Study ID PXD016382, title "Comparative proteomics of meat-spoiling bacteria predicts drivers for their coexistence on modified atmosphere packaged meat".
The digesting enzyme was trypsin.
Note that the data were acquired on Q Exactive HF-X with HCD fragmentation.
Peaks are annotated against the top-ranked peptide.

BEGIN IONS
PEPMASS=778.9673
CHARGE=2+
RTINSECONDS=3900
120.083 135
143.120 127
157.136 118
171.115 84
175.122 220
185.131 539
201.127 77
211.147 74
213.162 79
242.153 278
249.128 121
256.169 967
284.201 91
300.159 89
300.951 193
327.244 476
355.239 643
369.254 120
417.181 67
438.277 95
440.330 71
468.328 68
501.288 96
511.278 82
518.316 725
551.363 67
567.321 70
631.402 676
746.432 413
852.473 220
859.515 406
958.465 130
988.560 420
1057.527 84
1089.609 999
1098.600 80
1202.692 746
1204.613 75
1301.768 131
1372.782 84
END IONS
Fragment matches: 175.122 (y1), 518.316 (y4), 631.402 (y5), 746.432 (y6), 859.515 (y7), 988.560 (y8), 1089.609 (y9), 1202.692 (y10), 1301.768 (y11), 185.131 (b2), 256.169 (b3), 355.239 (b4), 468.328 (b5), 501.288 (y4-NH3), 551.363 (b6-H2O), 157.136 (a2), 327.244 (a4), 440.330 (a5), 143.120 (int AV-CO), 171.115 (int AV), 211.147 (int IP), 213.162 (int VL), 242.153 (int AAV), 284.201 (int AVL), 120.083 (imm F)
Putative peptide: IAAVLTELDIPFVR [confident, 99%]
Chemical formula: C73H121N17O20
Calculated mass: 1555.8974 Da
Matched intensity: 84%
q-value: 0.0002
Observed mass: 1555.920 Da
Residues whose order the peaks leave open: I1-A2, P11-V13